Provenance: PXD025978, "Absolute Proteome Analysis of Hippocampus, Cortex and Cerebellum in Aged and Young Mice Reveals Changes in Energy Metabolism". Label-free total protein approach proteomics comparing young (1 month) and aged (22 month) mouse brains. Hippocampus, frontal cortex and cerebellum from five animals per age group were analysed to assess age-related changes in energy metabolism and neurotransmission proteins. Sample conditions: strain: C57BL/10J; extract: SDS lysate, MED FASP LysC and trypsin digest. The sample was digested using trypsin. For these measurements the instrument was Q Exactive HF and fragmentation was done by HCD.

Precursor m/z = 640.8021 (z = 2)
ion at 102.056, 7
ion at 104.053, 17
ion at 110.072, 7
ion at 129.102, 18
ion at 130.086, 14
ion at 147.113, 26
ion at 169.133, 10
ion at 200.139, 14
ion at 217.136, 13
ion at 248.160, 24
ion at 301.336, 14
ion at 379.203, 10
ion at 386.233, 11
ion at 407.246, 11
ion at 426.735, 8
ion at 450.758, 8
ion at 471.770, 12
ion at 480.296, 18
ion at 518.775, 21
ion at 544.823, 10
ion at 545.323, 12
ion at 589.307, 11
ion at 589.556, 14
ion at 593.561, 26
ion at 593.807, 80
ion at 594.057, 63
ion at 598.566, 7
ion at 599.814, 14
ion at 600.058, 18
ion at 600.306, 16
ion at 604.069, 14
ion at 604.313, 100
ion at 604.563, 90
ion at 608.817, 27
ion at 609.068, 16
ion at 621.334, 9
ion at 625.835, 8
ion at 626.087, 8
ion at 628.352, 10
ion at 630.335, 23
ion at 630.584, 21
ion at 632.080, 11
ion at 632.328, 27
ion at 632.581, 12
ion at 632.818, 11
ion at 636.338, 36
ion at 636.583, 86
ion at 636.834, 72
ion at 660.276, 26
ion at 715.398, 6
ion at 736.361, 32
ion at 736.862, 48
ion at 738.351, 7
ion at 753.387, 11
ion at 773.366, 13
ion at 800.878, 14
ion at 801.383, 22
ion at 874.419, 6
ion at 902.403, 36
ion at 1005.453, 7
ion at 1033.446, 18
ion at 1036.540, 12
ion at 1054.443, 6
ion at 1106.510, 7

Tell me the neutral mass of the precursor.
Evaluating 2 × (m/z − 1.00728) gives 1279.590 Da.

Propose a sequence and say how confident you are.
RMQEDIEMTK (confidence 99%)

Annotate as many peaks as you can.
102.056 (imm E), 104.053 (imm M), 129.102 (y1-H2O), 130.086 (y1-NH3), 147.113 (y1), 248.160 (y2), 379.203 (y3), 604.313 (y5-NH3), 621.334 (y5), 660.276 (b5), 736.361 (y6), 773.366 (b6), 902.403 (b7), 1005.453 (a8), 1033.446 (b8)

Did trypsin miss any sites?
Missed cleavage count: 1; located after R1.

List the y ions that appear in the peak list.
y1, y2, y3, y5 and y6.